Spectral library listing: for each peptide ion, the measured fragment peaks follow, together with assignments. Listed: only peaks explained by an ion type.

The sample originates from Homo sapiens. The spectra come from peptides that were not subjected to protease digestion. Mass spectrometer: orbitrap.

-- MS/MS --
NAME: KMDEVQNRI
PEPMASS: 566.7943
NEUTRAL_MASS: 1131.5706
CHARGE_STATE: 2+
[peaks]
(84.08, 1000) immonium K-NH3
(873.45, 912) y(7)+
(1004.48, 771) y(8)+
(758.42, 413) y(6)+
(629.37, 278) y(5)+
(558.28, 205) precursor-NH3++
(530.30, 168) y(4)+
(402.25, 78) y(3)+
(260.14, 73) b(2)+
(104.05, 69) immonium M
(101.11, 67) a(1)+
(86.10, 66) immonium L/I
(375.17, 53) b(3)+
(513.27, 37) y(4)-NH3+
(242.13, 32) b(2)-H2O+
(243.12, 31) b(2)-NH3+
(247.08, 30) int(MD)
(84.04, 30) immonium E-H2O
(603.28, 30) b(5)+
(357.16, 29) b(3)-H2O+
(856.41, 26) y(7)-NH3+
(376.12, 26) int(MDE)
(487.18, 22) b(4)-NH3+
(358.14, 22) b(3)-NH3+
(344.15, 17) int(DEV)
Conf.: confident, 99%

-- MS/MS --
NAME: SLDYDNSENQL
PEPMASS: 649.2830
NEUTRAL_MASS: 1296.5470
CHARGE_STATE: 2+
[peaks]
(173.13, 1000) a(2)+
(201.12, 323) b(2)+
(316.15, 294) b(3)+
(136.08, 236) immonium Y
(132.10, 136) y(1)+
(242.15, 133) y(2)-H2O+
(251.10, 132) int(DY-CO)
(243.13, 118) y(2)-NH3+
(226.08, 113) int(EN-H2O)
(243.11, 90) int(NQ)
(102.06, 69) immonium E
(279.10, 65) int(DY)
(357.18, 64) y(3)-NH3+
(101.07, 56) immonium Q
(217.08, 56) int(SE)
(795.32, 52) b(7)+
(229.12, 47) int(LD)
(594.24, 43) b(5)+
(708.28, 42) b(6)+
(451.22, 38) a(4)+
(331.13, 38) int(NSE)
(244.09, 37) int(EN)
(199.07, 35) int(SE-H2O)
(298.14, 35) b(3)-H2O+
(202.08, 33) int(NS)
(924.36, 32) b(8)+
(230.08, 31) int(DN)
(317.11, 31) int(DNS)
(479.22, 30) b(4)+
(393.14, 30) int(YDN)
(374.21, 28) y(3)+
(508.17, 26) int(DYDN)
Conf.: confident, 99%